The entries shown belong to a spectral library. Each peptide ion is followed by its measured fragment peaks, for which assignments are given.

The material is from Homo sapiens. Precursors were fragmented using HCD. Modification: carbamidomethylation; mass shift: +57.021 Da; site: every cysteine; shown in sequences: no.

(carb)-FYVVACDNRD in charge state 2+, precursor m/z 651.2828
101.07=7%,
102.06=4%,
110.07=5%,
120.08=46% "imm(F)",
129.10=16%,
130.09=5%,
133.04=2% "imm(C(cam))",
136.08=100% "imm(Y)",
147.11=7%,
159.09=2%,
163.09=32% "a1",
169.13=2%,
171.15=4%,
175.12=10%,
178.05=6%,
190.05=7%,
191.08=50% "b1",
197.13=3%,
199.18=3%,
210.03=5%,
235.14=6%,
271.15=3% "int(NR)",
283.14=11%,
289.16=2%,
311.14=11%,
326.15=2% "a2",
354.14=53% "b2",
404.19=25% "y3",
453.21=16% "b3",
458.27=7%,
484.32=2%,
519.21=5% "y4",
529.32=8%,
633.37=2%,
679.25=12% "y5",
747.36=3%,
750.28=36% "y6",
849.35=38% "y7",
948.42=16% "y8",
1111.49=5% "y9"
Certainty: 99%

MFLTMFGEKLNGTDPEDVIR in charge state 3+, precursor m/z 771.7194
101.07=17%,
104.05=28% "imm(M)",
120.08=40% "imm(F)",
129.10=46%,
133.06=28%,
136.08=24%,
175.12=16% "y1",
178.05=13%,
187.07=10% "int(GE)",
187.14=49% "int(LT-CO)",
206.10=18%,
215.14=28% "int(LT)",
250.12=11%,
251.12=100% "a2",
279.12=87% "b2",
292.13=23%,
343.20=14%,
364.70=13% "y6²⁺",
392.20=17% "b3",
475.24=10% "b4-H2O",
493.25=11% "b4",
655.31=12%,
655.80=11%,
671.88=11%,
728.40=79% "y6",
838.39=11%,
843.42=12% "y7",
845.43=29% "y15²⁺",
910.95=21% "y16²⁺",
953.43=19%,
961.48=32% "y17²⁺",
962.47=22%,
1001.50=21% "y9",
1018.02=32% "y18²⁺",
1019.00=14%,
1115.54=21% "y10",
1116.52=10%,
1199.55=10%,
1200.55=10%,
1228.62=14% "y11"
Certainty: 99%

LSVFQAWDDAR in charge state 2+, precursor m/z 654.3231
101.07=11% "imm(Q)",
110.07=20%,
120.08=84% "imm(F)",
129.10=29%,
130.09=11%,
136.08=30%,
147.11=17%,
159.09=13% "imm(W)",
165.10=10%,
173.13=22% "a2",
175.12=35% "y1",
183.11=15% "b2-H2O",
183.15=9%,
187.11=12% "int(SV)",
187.14=11%,
201.12=45% "b2",
215.14=9%,
219.15=17%,
221.61=27%,
242.15=9%,
246.16=75% "y2",
263.14=11%,
276.13=23% "int(FQ)",
282.18=58% "b3-H2O",
300.19=14% "b3",
361.18=19% "y3",
375.20=12% "int(VFQ)",
476.21=17% "y4",
662.29=49% "y5",
664.31=11%,
724.41=14%,
733.33=100% "y6",
843.37=13% "y7-H2O",
844.36=28% "y7-NH3",
861.39=60% "y7",
874.50=13%,
1008.45=93% "y8",
1078.60=10%,
1107.52=18% "y9",
1194.56=13% "y10"
Certainty: 99%

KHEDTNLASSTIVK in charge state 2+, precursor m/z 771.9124
110.07=13% "imm(H)",
129.10=19% "y1-H2O",
130.09=6% "y1-NH3",
147.11=18% "y1",
231.12=31%,
246.18=25% "y2",
266.16=17% "b2",
267.11=10% "int(HE)",
359.27=7% "y3",
377.19=8% "b3-H2O",
382.14=6% "int(HED)",
395.20=6% "b3",
510.23=9% "b4",
547.35=5% "y5",
574.77=12%,
583.78=17% "b11-H2O²⁺",
593.28=6%,
634.38=8% "y6",
640.32=8% "b12-H2O²⁺",
649.32=6% "b12²⁺",
698.86=12% "b13²⁺",
701.32=41%,
705.42=14% "y7",
707.86=100% "y13²⁺",
762.91=15% "precursor-H2O²⁺",
763.40=32% "precursor-NH3²⁺",
814.41=5%,
838.41=7% "b7",
901.44=11%,
909.45=8% "b8",
932.54=6% "y9",
1029.50=7%,
1033.60=12% "y10",
1148.62=20% "y11",
1166.54=6% "b11-H2O",
1184.56=6% "b11",
1277.66=42% "y12",
1279.65=13%,
1297.65=9% "b12",
1396.72=9% "b13"
Certainty: 99%

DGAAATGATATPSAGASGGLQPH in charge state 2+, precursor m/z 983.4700
140.36=5%,
156.08=8% "y1",
191.54=7%,
196.39=6%,
244.09=30% "b3",
253.13=35% "y2",
301.15=8% "int(AATG)",
315.13=10% "b4",
335.42=10%,
341.14=8%,
362.44=8%,
368.56=8%,
386.17=9% "b5",
469.20=11% "b6-H2O",
487.22=11% "b6",
526.22=10% "b7-H2O",
608.32=10% "y6",
615.27=11% "b8",
649.21=9%,
695.35=12% "y7",
752.18=11%,
769.35=10% "b10-H2O",
823.41=11% "y9",
826.40=30% "y19²⁺",
892.85=10%,
947.83=9%,
951.43=10%,
1078.53=100% "y12",
1179.58=38% "y13",
1250.62=17% "y14",
1251.61=13%,
1479.74=30% "y17",
1480.71=15%,
1580.76=14% "y18",
1786.93=11%
Certainty: 99%